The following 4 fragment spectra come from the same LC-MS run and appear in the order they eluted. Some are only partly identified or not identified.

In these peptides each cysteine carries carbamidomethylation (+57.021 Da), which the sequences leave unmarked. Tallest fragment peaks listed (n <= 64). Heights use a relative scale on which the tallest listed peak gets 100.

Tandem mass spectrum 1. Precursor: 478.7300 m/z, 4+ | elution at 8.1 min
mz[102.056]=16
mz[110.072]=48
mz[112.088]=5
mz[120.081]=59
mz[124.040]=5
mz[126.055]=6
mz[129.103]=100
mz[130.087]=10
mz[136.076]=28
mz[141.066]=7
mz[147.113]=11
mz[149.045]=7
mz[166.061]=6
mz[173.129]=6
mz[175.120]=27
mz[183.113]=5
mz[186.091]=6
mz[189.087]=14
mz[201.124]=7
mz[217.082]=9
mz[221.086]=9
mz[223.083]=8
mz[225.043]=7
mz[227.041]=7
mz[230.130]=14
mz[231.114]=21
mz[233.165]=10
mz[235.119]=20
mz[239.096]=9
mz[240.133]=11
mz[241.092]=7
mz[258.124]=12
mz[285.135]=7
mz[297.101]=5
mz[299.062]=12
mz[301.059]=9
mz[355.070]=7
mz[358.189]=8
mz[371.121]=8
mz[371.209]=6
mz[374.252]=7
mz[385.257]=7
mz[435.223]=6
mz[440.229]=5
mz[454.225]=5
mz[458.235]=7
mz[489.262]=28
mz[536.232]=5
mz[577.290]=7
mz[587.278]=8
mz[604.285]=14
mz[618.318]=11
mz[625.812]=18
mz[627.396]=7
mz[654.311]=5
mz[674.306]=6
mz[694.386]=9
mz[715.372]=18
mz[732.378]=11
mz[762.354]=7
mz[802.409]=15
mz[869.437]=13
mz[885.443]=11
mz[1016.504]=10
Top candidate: QFLSETEKM(ox)SPEDRAK, probability 0.90
Mods: oxidation on M9
Elemental formula: C80H130N22O30S
Theoretical neutral mass: 1910.9044 Da
Matched intensity: 40%
Observed mass: 1910.891 Da
Order not shown by the fragments: Q1-L3, S4-E5, T6-M9, E12-D13, R14-A15
Peak identities: 147.113 y1 +K, 374.252 y3 +RA, 618.318 y5 +ED, 715.372 y6 +P, 358.189 y6++, 802.409 y7 +S, 654.311 y11++, 762.354 y13++ +SE, 129.103 y1-H2O, 130.087 y1-NH3, 201.124 y2-NH3, 885.443 y8-CH4SO, 258.124 b2-H2O, 371.209 b3-H2O, 458.235 b4-H2O, 587.278 b5-H2O, 102.056 imm. E, 112.088 imm. R-NH3, 120.081 imm. F

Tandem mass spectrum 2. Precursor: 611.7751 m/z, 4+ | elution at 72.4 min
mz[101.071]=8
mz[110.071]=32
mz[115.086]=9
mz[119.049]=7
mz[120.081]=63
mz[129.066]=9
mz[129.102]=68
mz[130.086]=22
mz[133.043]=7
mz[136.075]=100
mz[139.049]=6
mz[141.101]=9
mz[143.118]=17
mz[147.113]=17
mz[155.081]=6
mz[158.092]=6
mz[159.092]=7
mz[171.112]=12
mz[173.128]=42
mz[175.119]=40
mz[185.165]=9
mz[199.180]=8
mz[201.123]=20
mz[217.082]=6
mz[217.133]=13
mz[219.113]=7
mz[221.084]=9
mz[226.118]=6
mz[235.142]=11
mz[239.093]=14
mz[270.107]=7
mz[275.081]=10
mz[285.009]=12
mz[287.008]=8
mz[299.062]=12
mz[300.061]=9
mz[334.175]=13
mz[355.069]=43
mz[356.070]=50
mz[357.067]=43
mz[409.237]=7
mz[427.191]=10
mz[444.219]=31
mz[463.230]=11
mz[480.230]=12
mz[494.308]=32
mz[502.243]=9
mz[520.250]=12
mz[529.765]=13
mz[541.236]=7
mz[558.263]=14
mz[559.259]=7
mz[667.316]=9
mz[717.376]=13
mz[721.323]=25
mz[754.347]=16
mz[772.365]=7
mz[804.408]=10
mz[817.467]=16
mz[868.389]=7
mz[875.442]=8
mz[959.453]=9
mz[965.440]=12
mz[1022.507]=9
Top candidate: KLHNSYTDVM(ox)CNPFYNPGDR, probability 0.90
Mods: oxidation on M10
Elemental formula: C105H154N30O34S2
Theoretical neutral mass: 2443.0685 Da
Matched intensity: 36%
Observed mass: 2443.071 Da
Order not shown by the fragments: K1-D8, M10-N12, P17-D19
Peak identities: 175.119 y1 +R, 444.219 y4 +PGD, 558.263 y5 +N, 721.323 y6 +Y, 868.389 y7 +F, 965.440 y8 +P, 959.453 b8, 480.230 b8++, 529.765 b9++ +V, 158.092 y1-NH3, 427.191 y4-NH3, 541.236 y5-NH3, 270.107 int(PGD), 110.071 imm. H, 120.081 imm. F, 133.043 imm. C(cam), 136.075 imm. Y

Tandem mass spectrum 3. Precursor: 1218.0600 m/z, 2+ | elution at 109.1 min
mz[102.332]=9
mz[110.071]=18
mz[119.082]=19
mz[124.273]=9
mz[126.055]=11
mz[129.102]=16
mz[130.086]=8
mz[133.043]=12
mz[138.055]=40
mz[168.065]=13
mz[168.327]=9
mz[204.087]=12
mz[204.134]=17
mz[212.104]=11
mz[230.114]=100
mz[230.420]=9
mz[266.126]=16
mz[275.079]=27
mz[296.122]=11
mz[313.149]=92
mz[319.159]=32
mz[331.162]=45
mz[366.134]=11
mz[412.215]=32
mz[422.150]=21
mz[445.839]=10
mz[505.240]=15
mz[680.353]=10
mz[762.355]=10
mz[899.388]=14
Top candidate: TQTVCNFTDGALVQHQEWDGK selected as M+1, probability 0.90
Mods: only the fixed ones
Elemental formula: C104H156N30O36S
Theoretical neutral mass: 2433.1019 Da
Matched intensity: 72%
Observed mass: 2434.105 Da (M+1 peak)
Order not shown by the fragments: T1-Q2, V4-Q14, H15-E17, G20-K21
Peak identities: 204.134 y2 +GK, 319.159 y3 +D, 505.240 y4 +W, 899.388 y7 +HQE, 230.114 b2 +TQ, 331.162 b3 +T, 129.102 y1-H2O, 130.086 y1-NH3, 212.104 b2-H2O, 313.149 b3-H2O, 412.215 b4-H2O, 266.126 int(QH), 275.079 int(CN), 422.150 int(CNF), 110.071 imm. H, 133.043 imm. C(cam)

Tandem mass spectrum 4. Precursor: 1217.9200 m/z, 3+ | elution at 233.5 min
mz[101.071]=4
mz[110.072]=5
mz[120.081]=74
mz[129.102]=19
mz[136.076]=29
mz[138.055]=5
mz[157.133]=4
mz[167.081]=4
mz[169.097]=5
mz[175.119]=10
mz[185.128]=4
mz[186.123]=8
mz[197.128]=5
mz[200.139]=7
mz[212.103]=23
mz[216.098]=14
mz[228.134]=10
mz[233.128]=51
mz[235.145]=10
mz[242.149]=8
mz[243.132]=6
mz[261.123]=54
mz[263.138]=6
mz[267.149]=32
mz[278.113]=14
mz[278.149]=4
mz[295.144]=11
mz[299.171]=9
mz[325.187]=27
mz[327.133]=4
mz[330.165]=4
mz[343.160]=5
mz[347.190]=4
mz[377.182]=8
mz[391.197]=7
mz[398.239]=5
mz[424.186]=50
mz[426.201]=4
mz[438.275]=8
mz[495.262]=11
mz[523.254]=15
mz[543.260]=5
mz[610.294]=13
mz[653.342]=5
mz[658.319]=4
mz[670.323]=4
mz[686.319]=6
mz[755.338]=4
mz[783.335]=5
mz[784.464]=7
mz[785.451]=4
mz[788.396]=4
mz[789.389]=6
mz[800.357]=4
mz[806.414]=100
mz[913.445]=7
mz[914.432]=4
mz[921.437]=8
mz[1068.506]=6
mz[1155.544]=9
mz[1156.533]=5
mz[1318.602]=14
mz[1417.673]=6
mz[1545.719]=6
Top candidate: FFPYYVYNIIGGLDEEGKGAVYSFDPVGSYQR selected as M+1, probability 0.70 or FFPYYVYN(deam)IIGGLDEEGKGAVYSFDPVGSYQR, probability 0.20
A deamidated peptide is hard to tell from a heavier isotope of the unmodified one.
Observed mass: 3650.738 Da (M+1 peak)
Peak identities, taking the likeliest candidate: 175.119 y1 +R, 610.294 y5, 806.414 y7 +PV, 921.437 y8 +D, 1068.506 y9 +F, 1155.544 y10 +S, 1318.602 y11 +Y, 1417.673 y12 +V, 1545.719 y14 +GA, 295.144 b2 +FF, 789.389 y7-NH3, 267.149 a2, 228.134 int(IGG), 343.160 int(GGLD), 377.182 int(VYN), 391.197 int(YNI), 398.239 int(NIIG), 424.186 int(PYY), 426.201 int(YYV), 523.254 int(PYYV), 686.319 int(PYYVY), 800.357 int(PYYVYN), 101.071 imm. Q, 120.081 imm. F, 136.076 imm. Y

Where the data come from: Species sampled: Homo sapiens. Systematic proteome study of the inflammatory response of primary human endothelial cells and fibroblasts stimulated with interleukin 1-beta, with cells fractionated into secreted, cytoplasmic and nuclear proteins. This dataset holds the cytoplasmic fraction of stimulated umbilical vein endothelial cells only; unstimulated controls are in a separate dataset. Sample details: strain: HUVEC (primary human umbilical vein endothelial cells); material: endothelial cells; treatment: interleukin 1-beta; extract: cytoplasmic fraction; method: Q Exactive, data-dependent acquisition, label-free. The digestion used trypsin. Fragmented using HCD.